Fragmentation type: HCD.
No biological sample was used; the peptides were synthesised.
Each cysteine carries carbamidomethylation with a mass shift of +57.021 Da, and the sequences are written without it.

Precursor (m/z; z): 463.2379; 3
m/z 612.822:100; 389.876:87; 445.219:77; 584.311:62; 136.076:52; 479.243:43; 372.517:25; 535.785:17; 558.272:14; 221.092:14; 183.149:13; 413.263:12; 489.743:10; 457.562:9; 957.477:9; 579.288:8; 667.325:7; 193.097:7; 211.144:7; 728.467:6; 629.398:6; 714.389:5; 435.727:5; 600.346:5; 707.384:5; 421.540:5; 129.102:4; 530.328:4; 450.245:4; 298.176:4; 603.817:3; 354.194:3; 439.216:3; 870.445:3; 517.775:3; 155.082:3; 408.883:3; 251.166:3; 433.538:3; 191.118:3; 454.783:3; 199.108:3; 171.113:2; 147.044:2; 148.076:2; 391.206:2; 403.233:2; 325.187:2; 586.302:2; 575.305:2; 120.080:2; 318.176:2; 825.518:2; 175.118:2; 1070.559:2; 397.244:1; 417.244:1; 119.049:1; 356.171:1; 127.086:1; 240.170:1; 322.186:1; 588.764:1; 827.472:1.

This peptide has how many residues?
11 residues in total.

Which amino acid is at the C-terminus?
Arginine (R)

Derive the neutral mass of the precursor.
By the relation M = (m/z − 1.00728) × 3, M is 1386.692 Da.

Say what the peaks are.
y(1)+: 175.118
y(2)+: 322.186
y(3)+: 450.245
y(4)+: 579.288
y(5)+: 707.384
y(5)++: 354.194
y(6)+: 870.445
y(6)++: 435.727
y(7)+: 957.477
y(7)++: 479.243
y(8)+: 1070.559
y(8)++: 535.785
y(9)++: 584.311
y(9)+++: 389.876
y(10)++: 612.822
y(10)+++: 408.883
b(2)+: 221.092
y(9)-H2O++: 575.305
y(10)-H2O++: 603.817
a(2)+: 193.097
precursor-NH3+++: 457.562
internal GP-CO: 127.086
internal GP: 155.082
internal PI-CO: 183.149
internal PI: 211.144
internal PIS: 298.176
imm F: 120.080
imm Y: 136.076

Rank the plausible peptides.
1. YGPISYKEQFR (confidence 99%)